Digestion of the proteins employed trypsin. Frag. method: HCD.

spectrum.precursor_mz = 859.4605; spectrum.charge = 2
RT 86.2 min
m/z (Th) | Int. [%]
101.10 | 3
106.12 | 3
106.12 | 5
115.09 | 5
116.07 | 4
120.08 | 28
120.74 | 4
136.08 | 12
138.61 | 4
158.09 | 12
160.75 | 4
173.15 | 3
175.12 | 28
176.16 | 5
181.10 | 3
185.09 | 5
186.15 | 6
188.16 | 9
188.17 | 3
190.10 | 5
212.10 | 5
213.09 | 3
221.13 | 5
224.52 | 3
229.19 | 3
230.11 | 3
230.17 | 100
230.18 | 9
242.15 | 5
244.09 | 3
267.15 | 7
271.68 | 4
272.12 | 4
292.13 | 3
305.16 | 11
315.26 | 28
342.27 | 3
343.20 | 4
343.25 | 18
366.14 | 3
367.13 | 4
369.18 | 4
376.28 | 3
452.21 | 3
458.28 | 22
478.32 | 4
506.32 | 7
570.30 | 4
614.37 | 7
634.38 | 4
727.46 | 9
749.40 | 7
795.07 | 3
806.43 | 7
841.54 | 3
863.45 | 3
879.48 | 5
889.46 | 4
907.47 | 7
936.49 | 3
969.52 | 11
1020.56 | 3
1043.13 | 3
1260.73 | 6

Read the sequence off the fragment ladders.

With a charge of 2+, the precursor at m/z 859.4605 amounts to 1716.906 Da as a neutral molecule.

Starting from water plus a proton (19.018), the y series reads from the C-terminus:
y1 175.12: +156.10 = R
y? 570.30: +395.18 = a stretch of undetermined residues
y? 969.52: +399.22 = a stretch of undetermined residues
Whole peptide (MH+) minus the last y ion: 748.39 = a stretch of undetermined residues

b-ion ladder, read starting at the N-terminus, from a single proton (1.007):
b1 343.25: +342.24 = L/I with the terminal +229.16
b2 506.32: +163.07 = Y
b3 634.38: +128.06 = Q
b4 749.40: +115.02 = D
b5 806.43: +57.03 = G
b6 907.47: +101.04 = T
b7 1020.56: +113.09 = L/I

Given the precursor mass, the b ion at 1020.56 and the y ion at 570.30 break bonds that are 128.06 apart: Q

Combined: (tmt)-LYQDGTLQ[395.18]R. These steps give only the mass of each gap. L is written for L/I.

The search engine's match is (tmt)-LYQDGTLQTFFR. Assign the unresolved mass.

- TFF: calculated 395.185, observed 395.18
Peptide mass: 1716.904 Da (calculated).

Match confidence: 99%
Marked peaks: 175.12 -> y1, 570.30 -> y4, 969.52 -> y8, 343.25 -> b1, 506.32 -> b2, 634.38 -> b3, 749.40 -> b4, 806.43 -> b5, 907.47 -> b6, 1020.56 -> b7, 158.09 -> y1-NH3, 305.16 -> y2-NH3, 889.46 -> b6-H2O, 315.26 -> a1, 478.32 -> a2, 879.48 -> a6, 343.20 -> internal-TLQ, 120.08 -> immonium F, 136.08 -> immonium Y, 230.17 -> whole tag